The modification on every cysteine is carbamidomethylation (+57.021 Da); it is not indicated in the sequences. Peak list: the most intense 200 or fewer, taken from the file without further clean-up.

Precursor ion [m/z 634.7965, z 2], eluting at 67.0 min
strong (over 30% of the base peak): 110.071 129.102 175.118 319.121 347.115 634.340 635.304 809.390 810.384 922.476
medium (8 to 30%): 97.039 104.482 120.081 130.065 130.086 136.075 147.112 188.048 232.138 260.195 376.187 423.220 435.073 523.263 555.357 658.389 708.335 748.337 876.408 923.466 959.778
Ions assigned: imm. Y at 136.075 | y1 at 175.118 | a2 at 319.121 | b2 at 347.115 | y4 at 523.263 | y6 at 708.335 | y7 at 809.390 | y8 at 922.476
Top hit: CWITNANYAR
Est. probability: 99%
Mods: only the fixed ones; Formula: C55H81N17O16S; Precursor mass error: +1.3 ppm; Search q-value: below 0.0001; Organism: Bacillus atrophaeus; Precursor neutral mass: 1267.578 Da

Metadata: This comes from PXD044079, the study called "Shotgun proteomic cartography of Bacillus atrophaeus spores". Organism(s): Bacillus atrophaeus ATCC 9372. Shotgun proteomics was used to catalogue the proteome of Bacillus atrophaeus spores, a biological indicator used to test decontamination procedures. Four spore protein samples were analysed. Recorded for this sample: strain: ATCC 9372; material: spores; extract: SDS-PAGE single band, trypsin digest. The proteins were cleaved with trypsin. The peptides were measured on Q Exactive HF.